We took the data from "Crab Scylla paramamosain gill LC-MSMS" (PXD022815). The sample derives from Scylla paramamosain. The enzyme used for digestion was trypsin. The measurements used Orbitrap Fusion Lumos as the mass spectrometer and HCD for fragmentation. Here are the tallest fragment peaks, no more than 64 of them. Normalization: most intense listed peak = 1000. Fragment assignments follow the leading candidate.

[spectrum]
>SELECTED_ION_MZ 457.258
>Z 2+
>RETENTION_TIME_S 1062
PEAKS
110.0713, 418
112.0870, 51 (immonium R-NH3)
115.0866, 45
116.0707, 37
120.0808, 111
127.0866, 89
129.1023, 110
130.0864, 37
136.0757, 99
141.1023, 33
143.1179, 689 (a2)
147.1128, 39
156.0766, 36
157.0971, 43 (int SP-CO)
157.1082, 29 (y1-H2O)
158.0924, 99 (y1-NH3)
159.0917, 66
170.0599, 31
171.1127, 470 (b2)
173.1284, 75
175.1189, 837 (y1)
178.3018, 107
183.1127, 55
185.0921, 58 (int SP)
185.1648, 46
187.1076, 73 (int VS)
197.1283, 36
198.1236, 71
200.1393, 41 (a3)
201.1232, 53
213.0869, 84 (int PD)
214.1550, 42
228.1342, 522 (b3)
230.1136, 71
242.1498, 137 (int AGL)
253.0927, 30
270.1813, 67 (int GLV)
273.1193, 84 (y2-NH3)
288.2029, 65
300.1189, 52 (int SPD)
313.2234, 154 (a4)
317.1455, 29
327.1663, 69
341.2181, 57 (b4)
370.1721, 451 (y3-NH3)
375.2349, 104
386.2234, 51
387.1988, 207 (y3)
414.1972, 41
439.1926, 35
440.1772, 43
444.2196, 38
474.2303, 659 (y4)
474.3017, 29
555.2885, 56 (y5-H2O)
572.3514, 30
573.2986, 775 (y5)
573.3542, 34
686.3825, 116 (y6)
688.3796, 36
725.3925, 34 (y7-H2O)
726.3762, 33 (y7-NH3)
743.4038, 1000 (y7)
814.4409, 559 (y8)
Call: VAGLVSPDR
How sure: high, 99%
PTMs: none
Formula: C39H68N12O13
Calculated mass: 912.5029 Da
Explained intensity: 76%
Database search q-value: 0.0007
Source protein: Gelsolin-like domain-containing protein (O3P69_013724, A0AAW0SQ84)
Precursor neutral mass: 912.501 Da